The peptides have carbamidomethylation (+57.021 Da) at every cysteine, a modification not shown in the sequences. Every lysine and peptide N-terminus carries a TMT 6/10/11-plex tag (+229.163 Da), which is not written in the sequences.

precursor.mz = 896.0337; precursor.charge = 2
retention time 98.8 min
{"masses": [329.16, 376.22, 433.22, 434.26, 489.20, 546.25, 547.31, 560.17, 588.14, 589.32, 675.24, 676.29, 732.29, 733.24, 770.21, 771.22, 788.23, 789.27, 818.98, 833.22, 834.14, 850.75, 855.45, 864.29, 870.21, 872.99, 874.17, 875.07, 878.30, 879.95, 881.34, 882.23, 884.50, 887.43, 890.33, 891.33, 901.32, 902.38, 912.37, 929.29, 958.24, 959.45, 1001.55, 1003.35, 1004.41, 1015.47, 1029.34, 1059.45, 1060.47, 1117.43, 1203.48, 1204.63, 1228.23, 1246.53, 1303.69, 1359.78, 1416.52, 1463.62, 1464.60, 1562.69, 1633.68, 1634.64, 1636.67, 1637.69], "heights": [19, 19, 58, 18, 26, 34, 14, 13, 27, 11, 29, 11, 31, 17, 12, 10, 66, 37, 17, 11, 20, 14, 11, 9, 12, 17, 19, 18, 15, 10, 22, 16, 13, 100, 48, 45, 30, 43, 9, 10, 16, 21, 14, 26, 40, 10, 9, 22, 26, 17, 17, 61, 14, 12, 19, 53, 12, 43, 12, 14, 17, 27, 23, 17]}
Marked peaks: 376.22: y1 +K; 433.22: y2 +G; 546.25: y3 +I; 732.29: y4 +W; 833.22: y5 +T; 890.33: y6 +G; 1003.35: y7 +L; 1203.48: y9 +SL; 329.16: b1 +V; 489.20: b2 +C; 588.14: b3 +V; 675.24: b4 +S; 788.23: b5 +L; 901.32: b6 +L; 1059.45: b8 +GT; 770.21: b5-H2O; 560.17: a3; 434.26: y2 M+1; 547.31: y3 M+1; 589.32: b3 M+1; 676.29: b4 M+1; 733.24: y4 M+1; 789.27: b5 M+1
Proposed peptides:
* VCVSLLGTWIGK: 99%
Elemental formula: C77[13C]8H141N17[15N]2O20S
Cleavages seen: 11 of 11
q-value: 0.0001

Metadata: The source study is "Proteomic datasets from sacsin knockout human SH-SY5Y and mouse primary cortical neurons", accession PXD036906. Species: Mus musculus. The digesting enzyme was trypsin. Fragmentation type: CID. Fragment masses are of low resolution, good to about 0.5 m/z.